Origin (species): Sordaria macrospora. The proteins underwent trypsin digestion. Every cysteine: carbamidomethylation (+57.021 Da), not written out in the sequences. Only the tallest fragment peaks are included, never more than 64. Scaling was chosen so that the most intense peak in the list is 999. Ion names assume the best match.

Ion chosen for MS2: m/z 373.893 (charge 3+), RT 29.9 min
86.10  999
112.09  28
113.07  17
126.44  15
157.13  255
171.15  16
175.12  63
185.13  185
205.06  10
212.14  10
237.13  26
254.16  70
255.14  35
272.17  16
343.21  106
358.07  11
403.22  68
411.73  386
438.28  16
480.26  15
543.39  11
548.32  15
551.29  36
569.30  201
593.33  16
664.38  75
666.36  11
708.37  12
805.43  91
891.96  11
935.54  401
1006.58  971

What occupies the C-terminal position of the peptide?
R = arginine.

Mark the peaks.
y1 +R 175.12; y2 +P 272.17; y3 +A 343.21; y5 +PE 569.30; y7(2+) +PR 411.73; y8 +I 935.54; y9 +A 1006.58; b2 +IA 185.13; y2-18 254.16; y2-17 255.14; y5-18 551.29; y6-17 708.37; y7-17 805.43; y7-17(2+) 403.22; a2 157.13; int. AIPR 438.28; int. PRPE 480.26; imm. L/I 86.10; imm. R-17 112.09

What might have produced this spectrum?
#1 IAIPRPEAPR [99%]

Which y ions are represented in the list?
y1, y2, y3, y5, y7, y8 and y9.

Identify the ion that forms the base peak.
m/z 86.10 corresponds to imm. L/I, i.e. the immonium ion of leucine or isoleucine.